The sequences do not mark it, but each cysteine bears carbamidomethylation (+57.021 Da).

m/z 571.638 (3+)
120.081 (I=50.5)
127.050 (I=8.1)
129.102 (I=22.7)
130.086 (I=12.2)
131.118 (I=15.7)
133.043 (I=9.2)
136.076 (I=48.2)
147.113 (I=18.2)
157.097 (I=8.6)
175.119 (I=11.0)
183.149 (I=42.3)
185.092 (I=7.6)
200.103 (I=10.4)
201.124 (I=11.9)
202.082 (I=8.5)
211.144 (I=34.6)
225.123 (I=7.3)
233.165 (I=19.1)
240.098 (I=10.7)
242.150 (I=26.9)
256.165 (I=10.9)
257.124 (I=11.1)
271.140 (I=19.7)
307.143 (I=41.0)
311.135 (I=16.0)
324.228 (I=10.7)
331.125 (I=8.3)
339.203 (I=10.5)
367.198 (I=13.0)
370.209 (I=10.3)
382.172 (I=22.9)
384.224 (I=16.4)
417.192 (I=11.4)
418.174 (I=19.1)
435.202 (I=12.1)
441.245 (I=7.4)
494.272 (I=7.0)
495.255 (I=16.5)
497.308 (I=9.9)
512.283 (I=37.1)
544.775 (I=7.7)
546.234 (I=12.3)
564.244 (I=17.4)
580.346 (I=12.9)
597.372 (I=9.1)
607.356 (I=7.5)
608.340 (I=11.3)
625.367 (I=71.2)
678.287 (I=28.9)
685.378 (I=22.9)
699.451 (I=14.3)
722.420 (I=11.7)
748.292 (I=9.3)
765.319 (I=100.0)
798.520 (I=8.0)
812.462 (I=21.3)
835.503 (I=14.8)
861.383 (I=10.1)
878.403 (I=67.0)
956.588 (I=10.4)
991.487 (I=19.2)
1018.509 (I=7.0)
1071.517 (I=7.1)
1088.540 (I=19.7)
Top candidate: LQQAALPLLSNEQCK
ID confidence: 99%
Modified residues: only the fixed ones | Calculated monoisotopic mass: 1711.8927 Da | Matched intensity: 71% | Cleavages seen: 13 of 14 | Neutral mass: 1711.892 Da | Residues whose order the peaks leave open: L1-Q2
Peak identities: 147.113 (y1) | 307.143 (y2) | 435.202 (y3) | 564.244 (y4) | 678.287 (y5) | 765.319 (y6) | 878.403 (y7) | 991.487 (y8) | 1088.540 (y9) | 544.775 (y9^2+) | 242.150 (b2) | 370.209 (b3) | 441.245 (b4) | 512.283 (b5) | 625.367 (b6) | 722.420 (b7) | 835.503 (b8) | 129.102 (y1-H2O) | 130.086 (y1-NH3) | 417.192 (y3-H2O) | 418.174 (y3-NH3) | 546.234 (y4-H2O) | 748.292 (y6-NH3) | 861.383 (y7-NH3) | 1071.517 (y9-NH3) | 225.123 (b2-NH3) | 494.272 (b5-H2O) | 495.255 (b5-NH3) | 607.356 (b6-H2O) | 608.340 (b6-NH3) | 597.372 (a6) | 183.149 (int LP-CO) | 200.103 (int QA) | 201.124 (int LS) | 202.082 (int SN) | 211.144 (int LP) | 256.165 (int AAL) | 257.124 (int QQ) | 271.140 (int QAA) | 324.228 (int LPL) | 331.125 (int SNE) | 384.224 (int QAAL) | 133.043 (Imm-C(cam))

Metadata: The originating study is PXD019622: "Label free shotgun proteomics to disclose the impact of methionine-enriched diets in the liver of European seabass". The specimen is from Dicentrarchus labrax. The proteins underwent trypsin digestion. Recorded on Q Exactive.